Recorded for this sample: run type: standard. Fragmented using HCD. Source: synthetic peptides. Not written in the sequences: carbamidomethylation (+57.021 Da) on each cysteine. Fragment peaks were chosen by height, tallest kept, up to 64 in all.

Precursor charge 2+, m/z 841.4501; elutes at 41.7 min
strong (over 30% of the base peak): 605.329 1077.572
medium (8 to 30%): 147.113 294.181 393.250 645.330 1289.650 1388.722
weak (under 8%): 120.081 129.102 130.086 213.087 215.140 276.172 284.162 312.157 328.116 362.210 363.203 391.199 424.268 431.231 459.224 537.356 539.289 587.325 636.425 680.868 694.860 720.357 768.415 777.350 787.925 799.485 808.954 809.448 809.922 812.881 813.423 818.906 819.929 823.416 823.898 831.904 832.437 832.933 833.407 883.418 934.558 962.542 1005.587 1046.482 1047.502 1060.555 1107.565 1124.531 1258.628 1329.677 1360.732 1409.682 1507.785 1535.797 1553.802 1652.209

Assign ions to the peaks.
imm(F) = 120.081; y1-H2O = 129.102; y1-NH3 = 130.086; y1 = 147.113; internal-DP = 213.087; y2-H2O = 276.172; y2 = 294.181; internal-PDV = 312.157; internal-DPD = 328.116; y3 = 393.250; b4 = 424.268; internal-PDVF = 459.224; b5 = 537.356; b9++ = 539.289; y5-H2O = 587.325; y5 = 605.329; b6 = 636.425; b11++ = 645.330; b12++ = 694.860; y6 = 720.357; b7 = 799.485; prec-H2O++ = 832.437; prec-NH3++ = 832.933; y7 = 883.418; b8 = 962.542; y8 = 1046.482; b9-NH3 = 1060.555; b9 = 1077.572; y10 = 1258.628; b11 = 1289.650; a12 = 1360.732; b12 = 1388.722; a13 = 1507.785; b13 = 1535.797

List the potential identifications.
APVRIVYYDPDVFK
Estimated confidence: almost certain, 99%
Other contenders: none

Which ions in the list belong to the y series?
y1, y2, y3, y5, y6, y7, y8 and y10.

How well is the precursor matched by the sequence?
Error in ppm: -1.1 (calculated m/z 841.4510).